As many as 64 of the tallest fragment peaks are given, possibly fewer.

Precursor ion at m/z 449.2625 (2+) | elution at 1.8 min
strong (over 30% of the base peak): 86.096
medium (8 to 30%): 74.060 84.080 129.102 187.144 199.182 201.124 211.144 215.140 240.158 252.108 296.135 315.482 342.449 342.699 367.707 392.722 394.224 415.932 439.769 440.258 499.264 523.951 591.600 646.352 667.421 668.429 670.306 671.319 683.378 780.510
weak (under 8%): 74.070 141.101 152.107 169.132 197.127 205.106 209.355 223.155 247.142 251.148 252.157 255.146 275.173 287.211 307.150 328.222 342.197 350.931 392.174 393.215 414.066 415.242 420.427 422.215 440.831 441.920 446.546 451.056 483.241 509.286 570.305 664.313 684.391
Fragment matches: 86.096 [immonium L/I]; 215.140 [b2]; 187.144 [a2]; 392.722 [y7^2+]; 74.060 [immonium T]; 440.258 [parent-H2O^2+]; 296.135 [internal ASH]; 129.102 [y1-H2O]; 84.080 [immonium K-NH3]; 499.264 [y4]; 394.224 [y3-H2O]; 570.305 [y5]; 328.222 [b3]; 342.197 [y6^2+]; 275.173 [y2]; 197.127 [b2-H2O]
Leading candidate: LTLASHQK
Assignment confidence: almost certain, 99%
Matched intensity: 41%
Bonds covered: 5 of 7

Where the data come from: Taxon: Equus caballus. The protein sample was treated with trypsin for digestion. MS2 fragmentation method: CID.